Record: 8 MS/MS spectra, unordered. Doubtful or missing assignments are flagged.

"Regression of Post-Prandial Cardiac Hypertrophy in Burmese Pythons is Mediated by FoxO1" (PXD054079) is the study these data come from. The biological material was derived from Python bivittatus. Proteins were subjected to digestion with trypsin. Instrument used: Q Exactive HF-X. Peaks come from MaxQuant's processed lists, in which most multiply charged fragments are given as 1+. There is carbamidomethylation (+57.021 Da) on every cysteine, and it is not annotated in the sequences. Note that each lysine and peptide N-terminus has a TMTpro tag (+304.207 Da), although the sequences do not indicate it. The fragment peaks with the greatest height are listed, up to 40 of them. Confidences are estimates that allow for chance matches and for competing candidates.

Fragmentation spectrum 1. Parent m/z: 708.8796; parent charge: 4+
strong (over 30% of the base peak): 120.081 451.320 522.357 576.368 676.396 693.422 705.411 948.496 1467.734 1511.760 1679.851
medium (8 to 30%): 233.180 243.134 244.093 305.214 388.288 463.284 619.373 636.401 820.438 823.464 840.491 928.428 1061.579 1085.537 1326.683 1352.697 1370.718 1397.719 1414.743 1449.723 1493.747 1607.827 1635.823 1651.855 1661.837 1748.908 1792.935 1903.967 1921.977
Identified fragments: no ion series assigned
Match: no confident match

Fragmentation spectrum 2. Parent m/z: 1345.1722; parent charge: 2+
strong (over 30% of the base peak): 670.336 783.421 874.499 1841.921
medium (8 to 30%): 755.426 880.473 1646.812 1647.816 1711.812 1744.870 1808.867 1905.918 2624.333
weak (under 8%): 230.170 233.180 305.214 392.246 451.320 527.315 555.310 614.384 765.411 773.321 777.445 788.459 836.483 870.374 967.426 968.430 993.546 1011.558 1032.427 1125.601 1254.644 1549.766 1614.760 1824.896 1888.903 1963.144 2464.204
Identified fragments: cleaved tag 305.214; b1 392.246; y1 451.320; a2 527.315; b2 555.310; y2 614.384; b3 670.336; a4 755.426; b4-H2O 765.411; y3 777.445; b4 783.421; y4 874.499; b5 880.473; y5 1011.558; y6 1125.601; y7 1254.644; y10-CH4SO 1549.766; y11-CH4SO 1646.812; y11-CH4SO 13C 1647.816
Match: SYDIPPPPM[+15.9949]DENHPYYK picked at isotope +2 (0.75); SYDIPPP[+15.9949]PMDENHPYYK picked at isotope +2 (0.05); SYDIPPPP[+15.9949]MDENHPYYK picked at isotope +2 (0.05)

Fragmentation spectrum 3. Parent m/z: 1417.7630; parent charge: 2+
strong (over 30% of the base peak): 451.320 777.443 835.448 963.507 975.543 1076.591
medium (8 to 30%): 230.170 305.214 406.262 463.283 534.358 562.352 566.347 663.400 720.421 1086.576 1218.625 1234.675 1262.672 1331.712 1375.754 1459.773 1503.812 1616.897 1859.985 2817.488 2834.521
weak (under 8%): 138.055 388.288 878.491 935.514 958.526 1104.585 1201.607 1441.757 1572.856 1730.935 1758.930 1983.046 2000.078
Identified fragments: cleaved tag 305.214; b1 406.262; y1 451.320; b2 463.283; a3 534.358; b3 562.352; y2 566.347; b4 663.400; b5 720.421; y4 777.443; b6 835.448; y5 878.491; a7 935.514; b7 963.507; y6 975.543; b8 1076.591; y16^2 1086.576; y7 1104.585; y8-NH3 1201.607; y8 1218.625; a9 1234.675; b9 1262.672; y9 1331.712; b10 1375.754; y10-H2O 1441.757; y10 1459.773; b11 1503.812; y11 1572.856; b12 1616.897; b13 1730.935; y12 1758.930; b14 1859.985; y14-NH3 1983.046; y14 2000.078; precursor 2834.521
Match: TGVTGN[+0.9840]QIWLQINEPTPNDK (0.99)
Mods: deamidation on N6; Chemical formula: C113[13C]14H202N28[15N]4O40; Calculated monoisotopic mass: 2833.5107 Da; Error: +0.3 ppm; Share of listed intensity explained: 95%

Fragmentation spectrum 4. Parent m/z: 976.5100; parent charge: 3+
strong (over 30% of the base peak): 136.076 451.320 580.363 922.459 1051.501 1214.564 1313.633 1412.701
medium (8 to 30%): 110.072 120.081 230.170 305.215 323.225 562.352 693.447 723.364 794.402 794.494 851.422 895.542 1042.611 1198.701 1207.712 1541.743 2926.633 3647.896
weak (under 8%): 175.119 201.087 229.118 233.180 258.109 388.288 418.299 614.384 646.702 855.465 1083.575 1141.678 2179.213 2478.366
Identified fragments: Imm-F 120.081; Imm-Y 136.076; int AE 201.087; int VE 229.118; int EAG 258.109; cleaved tag 305.215; y1 451.320; y2-H2O 562.352; y2 580.363; y3 693.447; b3 723.364; b4 794.402; y4 794.494; b5 851.422; y5 895.542; b6 922.459; y6 1042.611; b7 1051.501; y7 1141.678; y8 1198.701; b8 1214.564; b9 1313.633; b10 1412.701; b11 1541.743
Match: W[+31.9898]AEAGAEYVVESTGVFTTIEK (0.85); something else (0.15)
Mods: dioxidation on W1; Chemical formula: C120[13C]14H205N25[15N]4O43; Calculated monoisotopic mass: 2926.5097 Da; Error: -0.5 ppm; Share of listed intensity explained: 83%

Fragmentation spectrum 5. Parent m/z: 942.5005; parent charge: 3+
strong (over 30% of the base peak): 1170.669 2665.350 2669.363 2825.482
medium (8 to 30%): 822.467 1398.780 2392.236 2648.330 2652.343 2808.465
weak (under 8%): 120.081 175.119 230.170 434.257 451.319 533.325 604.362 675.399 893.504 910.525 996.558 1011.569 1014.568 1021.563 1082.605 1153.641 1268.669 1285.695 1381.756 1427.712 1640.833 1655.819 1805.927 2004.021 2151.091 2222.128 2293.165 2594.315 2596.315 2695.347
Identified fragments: Imm-F 120.081; b1 434.257; b2 533.325; b3 604.362; b4 675.399; b5 822.467; b6 893.504; y8-NH3 910.525; y9-NH3 1011.569; b7 1021.563; y10-NH3 1082.605; y11-NH3 1153.641; y11 1170.669; y12-NH3 1268.669; y12 1285.695; y13-NH3 1381.756; y13 1398.780; b11 1427.712; y16-NH3 1640.833; b13 1655.819; y19 2004.021; y20 2151.091; y21 2222.128; y22 2293.165; y23 2392.236; precursor 2825.482
Match: EVAAFAQFGSDLDAATQQLLNRGV (0.90)
Mods: only the fixed ones; Chemical formula: C118[13C]7H198N32[15N]2O40; Calculated monoisotopic mass: 2824.4680 Da; Error: +4.1 ppm; Share of listed intensity explained: 63%; Peptide ends: one end was not made by the enzyme

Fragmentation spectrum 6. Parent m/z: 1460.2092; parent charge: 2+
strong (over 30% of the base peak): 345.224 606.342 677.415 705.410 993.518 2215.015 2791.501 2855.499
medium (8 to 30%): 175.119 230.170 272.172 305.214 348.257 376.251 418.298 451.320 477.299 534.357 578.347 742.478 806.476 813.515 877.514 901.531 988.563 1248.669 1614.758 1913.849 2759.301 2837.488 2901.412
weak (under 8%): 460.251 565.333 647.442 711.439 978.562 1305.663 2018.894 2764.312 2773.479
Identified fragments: y1 175.119; cleaved tag 305.214; y3 345.224; a1 348.257; b1 376.251; y4 460.251; b2 477.299; a3 578.347; b3 606.342; a4 677.415; b4 705.410; b6 901.531; b7 988.563; y8 993.518; b9 1305.663; y14 1614.758; y16-H2O 1913.849; y17 2018.894; y19 2215.015
Match: ATEVPVSW[+15.9949]DSFNTGDCFILDLGR (0.75); something else (0.25)

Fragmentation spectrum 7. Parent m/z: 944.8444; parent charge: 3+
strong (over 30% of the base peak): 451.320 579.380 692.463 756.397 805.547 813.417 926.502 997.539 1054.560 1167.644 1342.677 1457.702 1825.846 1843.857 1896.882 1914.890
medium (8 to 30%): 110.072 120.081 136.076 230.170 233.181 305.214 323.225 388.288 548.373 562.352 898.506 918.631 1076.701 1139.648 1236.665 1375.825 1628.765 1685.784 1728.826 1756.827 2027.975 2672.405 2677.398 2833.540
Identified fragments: no ion series assigned
Match: unassigned

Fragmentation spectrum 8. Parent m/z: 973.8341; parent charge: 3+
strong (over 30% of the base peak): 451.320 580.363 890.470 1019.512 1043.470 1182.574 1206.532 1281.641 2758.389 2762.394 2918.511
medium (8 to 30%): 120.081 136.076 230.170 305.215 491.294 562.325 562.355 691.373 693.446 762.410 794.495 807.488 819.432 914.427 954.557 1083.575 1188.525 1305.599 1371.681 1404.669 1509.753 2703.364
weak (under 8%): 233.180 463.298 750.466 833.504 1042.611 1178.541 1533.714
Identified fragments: Imm-F 120.081; Imm-Y 136.076; cleaved tag 305.215; y1 451.320; a1 463.298; b1 491.294; b2 562.325; y2-H2O 562.355; y2 580.363; b3 691.373; y3 693.446; b4 762.410; y4 794.495; b5 819.432; b6 890.470; y6 1042.611; b7 1043.470; a8 1178.541; b8-H2O 1188.525; b8 1206.532; b9 1305.599; b10 1404.669; b11 1533.714
Match: WAEAGAEYVVESTGVFTTIEK with an aluminium ion in place of three protons (+23.958 Da); the site is not settled (0.90)